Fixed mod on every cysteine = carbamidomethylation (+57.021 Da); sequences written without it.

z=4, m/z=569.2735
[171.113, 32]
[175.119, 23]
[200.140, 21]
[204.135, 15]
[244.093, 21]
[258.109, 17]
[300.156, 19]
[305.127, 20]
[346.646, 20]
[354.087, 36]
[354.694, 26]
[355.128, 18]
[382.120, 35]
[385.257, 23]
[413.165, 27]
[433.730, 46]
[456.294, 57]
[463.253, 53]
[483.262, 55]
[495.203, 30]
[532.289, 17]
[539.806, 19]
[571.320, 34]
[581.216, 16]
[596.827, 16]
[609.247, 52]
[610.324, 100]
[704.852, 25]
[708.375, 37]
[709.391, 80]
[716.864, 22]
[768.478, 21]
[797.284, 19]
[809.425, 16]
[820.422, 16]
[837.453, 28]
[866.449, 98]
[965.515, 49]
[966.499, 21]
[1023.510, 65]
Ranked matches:
1) M(ox)HD(-h2o)LNTDQENLVGTHDAPIR (confidence 85%)
2) anything else (confidence 15%)
Mods: oxidation on M1 and dehydration on D3; Molecular formula: C94H148N30O34S; Theoretical neutral mass: 2273.0495 Da; Mass error: +6.8 ppm; Matched intensity: 55%; Bonds covered: 14 of 19; Protein match: Mitotic checkpoint protein BUB3 (Bub3, Q9WVA3); Residues: 81-100; Precursor neutral mass: 2273.065 Da; Stretches of unproven order: M1-D3, T6-D7, Q8-E9, P18-I19
Matched peaks:
- 175.119: y1+
- 385.257: y3+
- 456.294: y4+
- 571.320: y5+
- 708.375: y6+
- 354.694: y6++
- 809.425: y7+
- 866.449: y8+
- 433.730: y8++
- 965.515: y9+
- 483.262: y9++
- 539.806: y10++
- 596.827: y11++
- 382.120: b3+
- 495.203: b4+
- 609.247: b5+
- 305.127: b5++
- 413.165: b7++
- 716.864: y13-NH3++
- 346.646: b6-H2O++
- 244.093: DQ internal
- 258.109: QE internal

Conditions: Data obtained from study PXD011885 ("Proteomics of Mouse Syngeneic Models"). Species: Mus musculus. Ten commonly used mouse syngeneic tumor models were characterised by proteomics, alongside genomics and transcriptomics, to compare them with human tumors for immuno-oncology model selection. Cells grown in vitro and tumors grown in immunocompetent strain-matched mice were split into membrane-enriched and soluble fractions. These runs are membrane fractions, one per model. Enzymatic digestion was performed using trypsin. Instrument: Q Exactive; fragmentation: HCD.